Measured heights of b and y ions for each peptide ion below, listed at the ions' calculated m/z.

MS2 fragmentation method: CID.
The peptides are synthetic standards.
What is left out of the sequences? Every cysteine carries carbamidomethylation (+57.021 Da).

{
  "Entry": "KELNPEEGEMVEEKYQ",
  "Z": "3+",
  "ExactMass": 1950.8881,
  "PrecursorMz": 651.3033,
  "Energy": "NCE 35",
  "mz": [186.118, 243.140, 258.145, 284.142, 310.140, 348.664, 356.187, 371.229, 398.198, 438.235, 449.219, 463.718, 485.272, 513.741, 528.239, 556.750, 567.277, 579.261, 582.325, 621.271, 628.795, 693.316, 696.320, 711.367, 734.319, 757.838, 791.341, 795.388, 821.885, 847.883, 897.431, 903.417, 912.404, 926.429, 1026.474, 1055.471, 1112.493, 1157.514, 1256.583, 1385.625, 1514.668],
  "intensity": [0.01, 0.01, 0.01, 0.01, 0.08, 0.04, 0.03, 0.03, 0.07, 0.12, 0.01, 0.11, 0.10, 0.09, 0.04, 0.03, 0.33, 0.36, 0.02, 0.05, 1.00, 0.38, 0.68, 0.01, 0.11, 0.25, 0.10, 0.22, 0.39, 0.08, 0.01, 0.83, 0.06, 0.06, 0.11, 0.01, 0.01, 0.08, 0.02, 0.01, 0.01],
  "label": ["b3²⁺", "b4²⁺", "b2", "y4²⁺", "y2", "y5²⁺", "b6²⁺", "b3", "y6²⁺", "y3", "b8²⁺", "y7²⁺", "b4", "b9²⁺", "y8²⁺", "y9²⁺", "y4", "b10²⁺", "b5", "y10²⁺", "b11²⁺", "b12²⁺", "y5", "b6", "y12²⁺", "b13²⁺", "y13²⁺", "y6", "b14²⁺", "y14²⁺", "b8", "b15²⁺", "y15²⁺", "y7", "b9", "y8", "y9", "b10", "b11", "b12", "b13"]
}

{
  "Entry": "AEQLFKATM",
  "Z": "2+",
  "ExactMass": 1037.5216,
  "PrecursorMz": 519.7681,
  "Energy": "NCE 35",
  "mz": [150.058, 201.087, 251.106, 299.157, 322.143, 329.146, 359.200, 394.719, 419.728, 442.230, 445.243, 450.238, 484.250, 589.298, 597.307, 710.391, 717.393, 788.430, 838.449, 889.478, 967.492],
  "intensity": [0.11, 0.24, 0.30, 0.01, 0.13, 0.46, 0.01, 0.01, 0.86, 0.49, 0.36, 0.49, 0.04, 0.48, 1.00, 0.67, 0.18, 0.49, 0.43, 0.94, 0.01],
  "label": ["y1", "b2", "y2", "y5²⁺", "y3", "b3", "b6²⁺", "b7²⁺", "y7²⁺", "b4", "b8²⁺", "y4", "y8²⁺", "b5", "y5", "y6", "b6", "b7", "y7", "b8", "y8"]
}

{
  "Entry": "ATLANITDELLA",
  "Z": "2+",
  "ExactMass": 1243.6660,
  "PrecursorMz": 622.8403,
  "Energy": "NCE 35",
  "mz": [203.139, 286.176, 316.223, 357.213, 445.266, 471.256, 560.293, 584.340, 661.340, 685.388, 774.424, 800.415, 888.467, 929.457, 959.504, 1042.542, 1072.589, 1155.626, 1173.636],
  "intensity": [0.09, 0.02, 0.04, 0.04, 0.05, 0.18, 0.17, 0.60, 0.70, 0.12, 0.12, 0.11, 0.12, 0.10, 0.04, 1.00, 0.01, 0.03, 0.01],
  "label": ["y2", "b3", "y3", "b4", "y4", "b5", "y5", "b6", "y6", "b7", "y7", "b8", "y8", "b9", "y9", "b10", "y10", "b11", "y11"]
}

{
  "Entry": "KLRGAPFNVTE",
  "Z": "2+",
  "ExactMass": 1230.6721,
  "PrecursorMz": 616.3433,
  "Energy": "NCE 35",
  "mz": [242.186, 249.108, 263.677, 312.203, 348.177, 398.287, 442.759, 455.309, 462.219, 492.293, 495.754, 526.346, 542.817, 552.296, 609.288, 623.399, 706.341, 770.467, 777.378, 834.399, 884.510, 983.578, 990.500, 1084.626, 1103.584],
  "intensity": [0.01, 0.11, 0.01, 0.01, 0.01, 0.04, 0.15, 0.01, 0.02, 1.00, 0.01, 0.20, 0.93, 0.03, 0.01, 0.02, 0.13, 0.08, 0.01, 0.02, 0.10, 0.25, 0.02, 0.03, 0.04],
  "label": ["b2", "y2", "b5²⁺", "b6²⁺", "y3", "b3", "b8²⁺", "b4", "y4", "b9²⁺", "y9²⁺", "b5", "b10²⁺", "y10²⁺", "y5", "b6", "y6", "b7", "y7", "y8", "b8", "b9", "y9", "b10", "y10"]
}

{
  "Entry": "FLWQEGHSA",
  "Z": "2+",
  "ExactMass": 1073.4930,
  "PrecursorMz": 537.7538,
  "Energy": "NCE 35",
  "mz": [177.087, 261.160, 314.146, 371.167, 407.678, 447.239, 464.220, 493.230, 500.210, 575.298, 628.269, 704.340, 761.362, 814.348, 898.421, 927.432, 985.453],
  "intensity": [0.02, 0.30, 0.05, 0.18, 0.59, 0.14, 0.09, 0.42, 0.20, 0.08, 0.25, 0.11, 0.03, 1.00, 0.02, 0.04, 0.01],
  "label": ["y2", "b2", "y3", "y4", "y7²⁺", "b3", "y8²⁺", "b8²⁺", "y5", "b4", "y6", "b5", "b6", "y7", "b7", "y8", "b8"]
}

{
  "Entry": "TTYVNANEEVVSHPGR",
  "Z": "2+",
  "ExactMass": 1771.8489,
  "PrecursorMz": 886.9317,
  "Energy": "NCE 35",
  "mz": [329.193, 366.166, 440.735, 465.234, 466.252, 505.257, 553.284, 562.278, 579.277, 597.797, 650.314, 652.353, 654.818, 704.352, 722.839, 751.421, 764.357, 771.365, 785.884, 799.876, 836.408, 880.464, 893.400, 1009.506, 1022.443, 1121.511, 1123.549, 1194.586, 1220.579, 1307.611, 1308.629, 1407.698, 1444.670, 1541.723, 1570.761, 1598.745],
  "intensity": [0.71, 0.09, 0.01, 0.04, 0.39, 0.01, 1.00, 0.05, 0.04, 0.03, 0.06, 0.71, 0.17, 0.25, 0.02, 0.37, 0.02, 0.01, 0.56, 0.01, 0.09, 0.28, 0.02, 0.25, 0.07, 0.12, 0.66, 0.48, 0.17, 0.10, 0.87, 0.11, 0.85, 0.02, 0.03, 0.05],
  "label": ["y3", "b3", "y8²⁺", "b4", "y4", "y9²⁺", "y5", "y10²⁺", "b5", "y11²⁺", "b6", "y6", "y12²⁺", "y13²⁺", "b13²⁺", "y7", "b7", "b14²⁺", "y14²⁺", "b15²⁺", "y15²⁺", "y8", "b8", "y9", "b9", "b10", "y10", "y11", "b11", "b12", "y12", "y13", "b13", "b14", "y14", "b15"]
}

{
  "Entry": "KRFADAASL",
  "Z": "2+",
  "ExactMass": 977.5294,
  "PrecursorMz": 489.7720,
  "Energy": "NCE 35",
  "mz": [219.134, 252.158, 285.203, 290.171, 309.672, 345.190, 361.208, 380.709, 424.225, 432.272, 476.235, 503.309, 547.272, 618.336, 689.373, 694.341, 760.410, 847.442, 850.442],
  "intensity": [0.54, 0.01, 0.05, 0.03, 0.04, 0.12, 0.06, 0.37, 1.00, 0.02, 0.05, 0.08, 0.01, 0.46, 0.21, 0.02, 0.84, 0.16, 0.05],
  "label": ["y2", "b4²⁺", "b2", "y3", "b5²⁺", "b6²⁺", "y4", "b7²⁺", "b8²⁺", "b3", "y5", "b4", "y6", "b5", "b6", "y7", "b7", "b8", "y8"]
}